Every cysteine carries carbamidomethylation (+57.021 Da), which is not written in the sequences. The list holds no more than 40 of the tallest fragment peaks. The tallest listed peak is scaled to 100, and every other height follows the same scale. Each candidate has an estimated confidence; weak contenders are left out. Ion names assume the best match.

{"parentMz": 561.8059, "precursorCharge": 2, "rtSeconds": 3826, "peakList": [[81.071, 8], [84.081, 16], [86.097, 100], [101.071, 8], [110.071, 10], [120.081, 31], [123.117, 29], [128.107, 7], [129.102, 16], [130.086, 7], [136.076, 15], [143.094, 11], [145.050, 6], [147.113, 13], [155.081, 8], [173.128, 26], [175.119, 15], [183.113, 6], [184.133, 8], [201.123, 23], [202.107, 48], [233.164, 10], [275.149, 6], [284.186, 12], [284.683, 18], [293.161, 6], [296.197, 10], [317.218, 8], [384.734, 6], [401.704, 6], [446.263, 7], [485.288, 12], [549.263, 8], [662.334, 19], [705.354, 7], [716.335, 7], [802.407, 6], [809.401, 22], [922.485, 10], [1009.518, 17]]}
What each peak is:
84.08	K-17 immonium
86.10	L/I immonium
120.08	F immonium
129.10	y1-18
130.09	y1-17
147.11	y1
173.13	a2
183.11	b2-18
201.12	b2
296.20	b3-18
317.22	y3
446.26	y4
662.33	y6
809.40	y7
922.49	y8
1009.52	y9
Leading candidate: ISLFSEEGLK (99%)
Theoretical neutral mass: 1121.5968 Da
Precursor mass error: +0.4 ppm
Bond coverage: 7 of 9
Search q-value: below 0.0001
Protein: Crystallin beta-gamma domain containing 2 (Crybg2, A0A2I3BQG2)
Location: 1239-1248
Protein's organism: Mus musculus

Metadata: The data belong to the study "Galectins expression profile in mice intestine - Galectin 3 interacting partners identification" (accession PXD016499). The sample originates from Mus musculus. The study asks whether glycolipid- and galectin-driven (GL-Lect) endocytosis operates in mouse intestinal enterocytes. Galectins in jejunum enterocyte lysates were enriched with lactose beads and identified by MS. His-tagged galectin-3 bound to jejunum (versus PBS alone) was pulled down with Ni-NTA to identify its binding partners. Peptides were produced with trypsin as the protease. Fragmentation by HCD.